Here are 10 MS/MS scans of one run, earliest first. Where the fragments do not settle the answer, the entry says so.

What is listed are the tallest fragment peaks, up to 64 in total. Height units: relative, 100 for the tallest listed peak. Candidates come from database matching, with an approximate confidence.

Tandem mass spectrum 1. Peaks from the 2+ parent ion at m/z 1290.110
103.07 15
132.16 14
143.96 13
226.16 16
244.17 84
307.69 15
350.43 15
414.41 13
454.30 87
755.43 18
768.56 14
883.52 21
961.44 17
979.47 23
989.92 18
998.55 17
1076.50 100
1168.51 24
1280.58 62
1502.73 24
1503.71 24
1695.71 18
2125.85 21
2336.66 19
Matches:
#1 STQAATASSRN[+0.9840]SC[+57.0215]AADDKATEPLPK isolated at M+1	highly likely
Theoretical neutral mass: 2577.1977 Da; Matched intensity: 52%; Organism: Homo sapiens; Neutral mass: 2578.205 Da (M+1 peak)
Fragment annotation: 244.17 is y2, 454.30 is y4, 755.43 is y7, 883.52 is y8, 998.55 is y9, 1076.50 is b11, 226.16 is y2-H2O, 989.92 is b20-NH3++

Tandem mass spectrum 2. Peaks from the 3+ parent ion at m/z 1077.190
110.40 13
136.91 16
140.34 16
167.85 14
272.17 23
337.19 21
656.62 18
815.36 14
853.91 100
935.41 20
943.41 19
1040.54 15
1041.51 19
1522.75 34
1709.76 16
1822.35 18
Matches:
#1 EELLRAQEAPGQAEPPAAAEVQGAGNENEPR isolated at M+1	about even
Neutral mass: 3228.548 Da (M+1 peak)
Fragment annotation: 272.17 is y2, 815.36 is y7, 943.41 is y9, 853.91 is y17++, 1040.54 is b9, 1522.75 is b14, 337.19 is internal-PPAA

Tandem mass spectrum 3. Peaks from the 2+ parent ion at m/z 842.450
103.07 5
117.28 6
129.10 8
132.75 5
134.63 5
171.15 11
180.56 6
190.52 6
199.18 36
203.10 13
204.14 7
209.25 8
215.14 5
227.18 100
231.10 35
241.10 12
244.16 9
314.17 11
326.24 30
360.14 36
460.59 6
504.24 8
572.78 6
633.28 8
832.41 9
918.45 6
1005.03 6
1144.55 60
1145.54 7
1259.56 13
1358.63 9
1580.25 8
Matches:
#1 LLVVDPETD[+57.0215]EQLQK	less likely
#2 LLVVDPETDE[+57.0215]QLQK	less likely
Neutral mass: 1682.885 Da
Fragment annotation (top candidate): 918.45 is y7, 1144.55 is y9, 572.78 is y9++, 1259.56 is y10, 1358.63 is y11, 227.18 is b2, 326.24 is b3, 129.10 is y1-H2O, 199.18 is a2, 203.10 is internal-ET-CO, 231.10 is internal-ET, 314.17 is internal-VVD

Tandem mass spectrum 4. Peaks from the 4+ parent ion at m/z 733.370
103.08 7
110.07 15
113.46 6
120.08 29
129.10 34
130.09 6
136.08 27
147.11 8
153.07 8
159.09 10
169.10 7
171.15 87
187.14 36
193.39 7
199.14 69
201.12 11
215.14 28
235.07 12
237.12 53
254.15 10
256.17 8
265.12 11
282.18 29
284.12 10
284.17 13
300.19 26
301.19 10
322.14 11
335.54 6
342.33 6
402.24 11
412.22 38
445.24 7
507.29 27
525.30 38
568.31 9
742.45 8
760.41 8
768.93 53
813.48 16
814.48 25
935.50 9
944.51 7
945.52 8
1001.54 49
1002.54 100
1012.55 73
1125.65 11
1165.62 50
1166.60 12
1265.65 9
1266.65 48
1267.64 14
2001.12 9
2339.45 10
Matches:
#1 LTGAGWGGC[+57.0215]TVSM[+15.9949]VPADKLPSFLANVHK isolated at M+1	highly likely
Theoretical neutral mass: 2928.4626 Da; Matched intensity: 36%; Organism: Homo sapiens; Neutral mass: 2929.451 Da (M+1 peak)
Fragment annotation: 147.11 is y1, 284.17 is y2, 568.31 is y5, 1012.55 is y9, 1125.65 is y10, 768.93 is y14++, 935.50 is y17++, 1265.65 is y23++, 215.14 is b2, 129.10 is y1-H2O, 130.09 is y1-NH3, 760.41 is y14-NH3++, 254.15 is b3-H2O, 187.14 is a2, 284.12 is internal-PAD, 412.22 is internal-PADK, 445.24 is internal-LPSF, 525.30 is internal-PADKL, 110.07 is imm(H), 120.08 is imm(F), 159.09 is imm(W)

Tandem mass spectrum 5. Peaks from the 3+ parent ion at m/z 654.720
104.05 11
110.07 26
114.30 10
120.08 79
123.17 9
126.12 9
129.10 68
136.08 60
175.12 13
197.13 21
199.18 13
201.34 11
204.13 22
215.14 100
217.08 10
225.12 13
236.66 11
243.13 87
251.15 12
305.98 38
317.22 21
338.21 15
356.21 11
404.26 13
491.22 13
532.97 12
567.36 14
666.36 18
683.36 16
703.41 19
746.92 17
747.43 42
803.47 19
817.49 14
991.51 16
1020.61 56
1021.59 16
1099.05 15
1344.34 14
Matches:
#1 ELILSGTLNPIKDLHLGK isolated at M+1	highly likely
Theoretical neutral mass: 1960.1357 Da; Matched intensity: 55%; Organism: Homo sapiens; Neutral mass: 1961.138 Da (M+1 peak)
Fragment annotation: 204.13 is y2, 317.22 is y3, 567.36 is y5, 1020.61 is y9, 703.41 is y13++, 746.92 is y14++, 803.47 is y15++, 243.13 is b2, 356.21 is b3, 129.10 is y1-H2O, 225.12 is b2-H2O, 338.21 is b3-H2O, 215.14 is a2, 251.15 is internal-LH, 110.07 is imm(H), 747.43 is y14++ M+1

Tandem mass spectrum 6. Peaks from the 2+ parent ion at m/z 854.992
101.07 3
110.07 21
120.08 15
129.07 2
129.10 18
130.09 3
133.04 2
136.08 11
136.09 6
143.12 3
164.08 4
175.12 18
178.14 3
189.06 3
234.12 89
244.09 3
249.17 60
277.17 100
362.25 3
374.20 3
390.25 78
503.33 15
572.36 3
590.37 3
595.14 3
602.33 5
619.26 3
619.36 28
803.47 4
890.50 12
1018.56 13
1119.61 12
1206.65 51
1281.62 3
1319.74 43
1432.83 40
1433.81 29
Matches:
#1 [+26.0157]-IHLISTQSAIPYALR	highly likely
Theoretical neutral mass: 1707.9672 Da; Matched intensity: 73%; Organism: Homo sapiens; Neutral mass: 1707.969 Da
Fragment annotation: 175.12 is y1, 619.36 is y5, 803.47 is y7, 890.50 is y8, 1018.56 is y9, 1119.61 is y10, 1206.65 is y11, 1319.74 is y12, 1432.83 is y13, 277.17 is b2, 390.25 is b3, 503.33 is b4, 590.37 is b5, 602.33 is y5-NH3, 572.36 is b5-H2O, 249.17 is a2, 362.25 is a3, 101.07 is imm(Q), 110.07 is imm(H), 136.08 is imm(Y)

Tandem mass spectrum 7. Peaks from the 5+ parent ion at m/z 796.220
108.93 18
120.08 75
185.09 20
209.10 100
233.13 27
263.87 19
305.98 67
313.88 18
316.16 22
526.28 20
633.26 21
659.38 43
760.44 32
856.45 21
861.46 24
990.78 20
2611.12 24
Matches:
#1 AHFGLPSVEAEDKEGKPPISVKFEIPYFTTSGIQVR isolated at M+3	about even
Neutral mass: 3976.064 Da (M+3 peak)
Fragment annotation: 659.38 is y6, 760.44 is y7, 861.46 is y8, 209.10 is b2, 526.28 is b5, 185.09 is internal-PS, 120.08 is imm(F)

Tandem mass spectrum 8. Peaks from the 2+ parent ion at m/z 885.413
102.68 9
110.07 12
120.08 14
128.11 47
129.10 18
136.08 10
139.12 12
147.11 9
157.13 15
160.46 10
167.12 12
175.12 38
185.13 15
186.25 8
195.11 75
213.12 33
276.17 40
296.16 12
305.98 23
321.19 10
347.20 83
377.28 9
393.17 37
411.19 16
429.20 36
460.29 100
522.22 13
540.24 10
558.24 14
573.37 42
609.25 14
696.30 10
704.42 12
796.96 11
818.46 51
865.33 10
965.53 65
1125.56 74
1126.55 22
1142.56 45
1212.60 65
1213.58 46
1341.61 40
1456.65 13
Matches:
#1 [+42.0106]-LGTDESC[+57.0215]FNMILATR	highly likely
Theoretical neutral mass: 1768.8124 Da; Matched intensity: 71%; Organism: Homo sapiens; Neutral mass: 1768.811 Da
Fragment annotation: 175.12 is y1, 276.17 is y2, 347.20 is y3, 460.29 is y4, 573.37 is y5, 704.42 is y6, 818.46 is y7, 965.53 is y8, 1125.56 is y9, 1212.60 is y10, 1341.61 is y11, 1456.65 is y12, 213.12 is b2, 429.20 is b4, 558.24 is b5, 195.11 is b2-H2O, 296.16 is b3-H2O, 411.19 is b4-H2O, 540.24 is b5-H2O, 128.11 is a1, 185.13 is a2, 120.08 is imm(F)

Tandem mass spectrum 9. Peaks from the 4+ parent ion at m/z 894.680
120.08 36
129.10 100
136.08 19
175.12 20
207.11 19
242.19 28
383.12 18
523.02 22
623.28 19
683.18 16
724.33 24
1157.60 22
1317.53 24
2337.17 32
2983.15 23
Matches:
#1 VIFHPVFSVMVSASEDATIKVWDYETGDFER isolated at M+1	about even
Neutral mass: 3574.691 Da (M+1 peak)
Fragment annotation: 175.12 is y1, 623.28 is y5, 724.33 is y6, 1317.53 is y10, 1157.60 is b10, 120.08 is imm(F), 136.08 is imm(Y)

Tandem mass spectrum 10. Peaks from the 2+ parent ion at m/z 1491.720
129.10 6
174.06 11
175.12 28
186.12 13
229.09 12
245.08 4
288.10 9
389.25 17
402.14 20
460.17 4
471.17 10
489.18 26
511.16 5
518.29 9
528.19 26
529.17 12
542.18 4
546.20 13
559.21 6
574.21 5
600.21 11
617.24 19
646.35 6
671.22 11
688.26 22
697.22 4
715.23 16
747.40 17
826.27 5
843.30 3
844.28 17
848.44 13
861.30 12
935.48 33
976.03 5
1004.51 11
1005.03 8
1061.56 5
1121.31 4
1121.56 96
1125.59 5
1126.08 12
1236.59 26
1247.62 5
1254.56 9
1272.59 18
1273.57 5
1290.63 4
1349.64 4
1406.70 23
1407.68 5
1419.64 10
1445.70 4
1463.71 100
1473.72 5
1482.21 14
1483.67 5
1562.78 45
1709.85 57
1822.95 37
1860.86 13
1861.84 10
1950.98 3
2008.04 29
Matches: unknown
Neutral mass: 2981.425 Da

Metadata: The sample was obtained from Homo sapiens. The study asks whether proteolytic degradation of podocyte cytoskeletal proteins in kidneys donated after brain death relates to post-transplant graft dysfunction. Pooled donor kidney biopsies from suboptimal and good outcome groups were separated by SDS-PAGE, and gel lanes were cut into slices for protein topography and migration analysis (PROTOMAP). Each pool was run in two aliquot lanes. The sample: run type: fraction series; material: kidney cortex biopsy, pooled; fraction: gel slice 14. Proteins were cut into peptides with trypsin. Instrument | Q Exactive HF.